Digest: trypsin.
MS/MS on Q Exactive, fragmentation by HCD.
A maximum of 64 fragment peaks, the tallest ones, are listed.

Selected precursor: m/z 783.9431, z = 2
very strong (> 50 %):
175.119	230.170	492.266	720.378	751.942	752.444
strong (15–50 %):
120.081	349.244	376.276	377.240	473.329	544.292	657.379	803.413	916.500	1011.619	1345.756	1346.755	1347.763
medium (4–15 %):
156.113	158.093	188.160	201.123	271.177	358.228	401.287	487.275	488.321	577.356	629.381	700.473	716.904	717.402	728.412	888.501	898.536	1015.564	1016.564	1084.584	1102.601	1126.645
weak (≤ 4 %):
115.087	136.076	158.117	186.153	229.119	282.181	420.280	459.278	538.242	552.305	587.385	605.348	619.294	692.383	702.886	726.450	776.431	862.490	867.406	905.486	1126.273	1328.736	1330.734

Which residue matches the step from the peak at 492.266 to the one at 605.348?
For a gap of 113.082, the match is leucine or isoleucine (L/I), with residue mass 113.084.

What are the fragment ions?
imm F	120.081
y(1)-NH3	158.093
y(1)	175.119
intact tag	230.170
y(2)-NH3	271.177
a(1)	349.244
b(1)	377.240
y(3)	401.287
y(4)	488.321
b(2)	492.266
a(3)	577.356
y(5)	587.385
b(3)	605.348
a(4)	692.383
y(6)	700.473
b(4)	720.378
precursor-CH4SO^2	751.942
precursor-CH4SO^2+i	752.444
b(5)-CH4SO	803.413
b(5)	867.406
y(8)-CH4SO	898.536
b(6)-CH4SO	916.500
y(9)-CH4SO	1011.619
b(7)-CH4SO	1015.564
b(8)-CH4SO	1102.601
y(10)-CH4SO	1126.645

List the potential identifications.
[TMT6plex]-FDIDM[Oxidation]LVSLLR
Estimated confidence: confident

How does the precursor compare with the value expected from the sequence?
Against the calculated m/z of 783.9418, the error is +1.7 ppm.